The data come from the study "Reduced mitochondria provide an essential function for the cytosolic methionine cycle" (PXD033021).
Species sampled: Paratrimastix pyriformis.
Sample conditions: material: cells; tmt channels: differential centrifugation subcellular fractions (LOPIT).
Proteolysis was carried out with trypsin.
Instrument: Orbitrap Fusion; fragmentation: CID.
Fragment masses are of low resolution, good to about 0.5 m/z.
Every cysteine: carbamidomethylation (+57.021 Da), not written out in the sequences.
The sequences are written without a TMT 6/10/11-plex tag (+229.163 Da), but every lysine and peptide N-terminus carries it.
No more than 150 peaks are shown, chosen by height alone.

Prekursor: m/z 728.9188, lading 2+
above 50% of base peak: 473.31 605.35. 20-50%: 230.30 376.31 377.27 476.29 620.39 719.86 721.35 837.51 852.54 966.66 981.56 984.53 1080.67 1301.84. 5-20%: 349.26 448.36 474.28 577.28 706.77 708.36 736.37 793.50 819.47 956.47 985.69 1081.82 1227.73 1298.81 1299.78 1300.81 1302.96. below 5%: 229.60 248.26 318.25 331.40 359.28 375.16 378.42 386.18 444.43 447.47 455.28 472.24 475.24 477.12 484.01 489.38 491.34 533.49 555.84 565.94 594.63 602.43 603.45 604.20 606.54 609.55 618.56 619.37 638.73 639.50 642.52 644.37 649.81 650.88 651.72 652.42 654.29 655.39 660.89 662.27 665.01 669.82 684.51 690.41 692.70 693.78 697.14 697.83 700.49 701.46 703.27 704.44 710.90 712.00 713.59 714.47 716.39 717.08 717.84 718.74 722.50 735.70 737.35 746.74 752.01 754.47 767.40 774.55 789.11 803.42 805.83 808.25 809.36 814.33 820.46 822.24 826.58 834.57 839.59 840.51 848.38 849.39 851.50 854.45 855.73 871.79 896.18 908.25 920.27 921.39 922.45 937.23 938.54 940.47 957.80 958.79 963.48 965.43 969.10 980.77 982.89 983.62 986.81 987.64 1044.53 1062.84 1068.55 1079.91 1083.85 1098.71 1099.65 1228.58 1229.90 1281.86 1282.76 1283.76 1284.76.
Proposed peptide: FVEMTFPK 99%
PTMs: only the fixed ones; Theoretical neutral mass: 1455.8202 Da; Precursor error: +2.0 ppm; Backbone bonds with an ion: 7 of 7; Source protein: Ankyrin repeat protein (PAPYR_10338, A0ABQ8U654); Location: 1159-1166; Species: Paratrimastix pyriformis; Neutral mass: 1455.823 Da
Labelled peaks: 376.31 [y1], 473.31 [y2], 620.39 [y3], 721.35 [y4], 852.54 [y5], 981.56 [y6], 1080.67 [y7], 377.27 [b1], 476.29 [b2], 605.35 [b3], 736.37 [b4], 837.51 [b5], 984.53 [b6], 359.28 [y1-NH3], 602.43 [y3-H2O], 963.48 [y6-H2O], 819.47 [b5-H2O], 966.66 [b6-H2O], 349.26 [a1], 448.36 [a2], 577.28 [a3], 708.36 [a4], 956.47 [a6], 719.86 [p-H2O++], 378.42 [b1 M+1], 474.28 [y2 M+1], 477.12 [b2 M+1], 606.54 [b3 M+1], 722.50 [y4 M+1], 737.35 [b4 M+1], 820.46 [b5-H2O M+1], 985.69 [b6 M+1], 1081.82 [y7 M+1]